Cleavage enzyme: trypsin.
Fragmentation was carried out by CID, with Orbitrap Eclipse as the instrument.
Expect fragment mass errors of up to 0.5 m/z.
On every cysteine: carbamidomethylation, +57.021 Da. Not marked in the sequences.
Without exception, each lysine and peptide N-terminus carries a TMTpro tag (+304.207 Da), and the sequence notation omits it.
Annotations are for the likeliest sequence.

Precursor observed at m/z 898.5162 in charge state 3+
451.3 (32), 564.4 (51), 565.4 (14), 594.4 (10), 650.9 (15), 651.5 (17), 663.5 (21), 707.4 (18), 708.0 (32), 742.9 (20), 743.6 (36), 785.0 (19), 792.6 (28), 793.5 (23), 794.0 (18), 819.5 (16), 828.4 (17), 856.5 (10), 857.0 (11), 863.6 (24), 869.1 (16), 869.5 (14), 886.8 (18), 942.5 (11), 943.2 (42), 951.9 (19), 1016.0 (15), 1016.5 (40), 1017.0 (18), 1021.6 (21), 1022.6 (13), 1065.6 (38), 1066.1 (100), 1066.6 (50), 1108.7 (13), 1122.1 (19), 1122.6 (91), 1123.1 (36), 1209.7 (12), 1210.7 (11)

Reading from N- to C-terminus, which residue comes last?
Residue: lysine (K).

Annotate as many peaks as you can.
451.3: y1
564.4: y2
565.4: y2 iso1
594.4: b8^2+
650.9: b9^2+
663.5: y3
707.4: b10^2+
742.9: b11^2+
792.6: y4
856.5: b14-18^2+
863.6: y5
942.5: b16-18^2+
951.9: b16^2+
1016.5: b17^2+
1021.6: y7
1022.6: y7 iso1
1065.6: b18^2+
1108.7: y8
1209.7: y9
1210.7: y9 iso1

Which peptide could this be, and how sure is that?
1. ELVAHGFELLATSGTAEVLK (99%)